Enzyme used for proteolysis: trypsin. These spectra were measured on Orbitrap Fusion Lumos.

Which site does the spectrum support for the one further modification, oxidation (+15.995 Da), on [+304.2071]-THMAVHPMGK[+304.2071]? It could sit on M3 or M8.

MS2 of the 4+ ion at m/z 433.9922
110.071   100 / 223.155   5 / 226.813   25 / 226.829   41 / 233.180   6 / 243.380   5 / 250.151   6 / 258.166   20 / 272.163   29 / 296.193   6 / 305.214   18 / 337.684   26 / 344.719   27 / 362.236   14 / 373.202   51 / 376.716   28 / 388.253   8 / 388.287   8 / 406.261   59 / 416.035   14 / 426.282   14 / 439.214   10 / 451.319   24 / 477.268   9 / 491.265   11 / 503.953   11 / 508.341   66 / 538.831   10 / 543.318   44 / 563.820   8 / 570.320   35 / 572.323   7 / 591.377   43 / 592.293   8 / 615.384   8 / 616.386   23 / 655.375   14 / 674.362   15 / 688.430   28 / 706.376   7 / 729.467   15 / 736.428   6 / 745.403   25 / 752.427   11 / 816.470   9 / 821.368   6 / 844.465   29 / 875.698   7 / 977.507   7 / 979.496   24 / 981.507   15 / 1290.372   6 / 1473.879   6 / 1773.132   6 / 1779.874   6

Judged by b4++ at 373.202, y4++ at 376.716 and b5 at 844.465, the fit is to M8 and not to M3. The location is M8: [+304.2071]-THMAVHPM[+15.9949]GK[+304.2071].

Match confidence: 99%
Interpreted peaks:
110.071: imm(H)
272.163: b2++
305.214: cleaved tag
337.684: b3++
344.719: y4-CH4SO++
373.202: b4++
376.716: y4++
406.261: b1
439.214: int HMAV
451.319: y1
491.265: b6++
508.341: y2
543.318: b2
591.377: y3-CH4SO
655.375: y3
674.362: b3
688.430: y4-CH4SO
745.403: b4
752.427: y4
816.470: a5
844.465: b5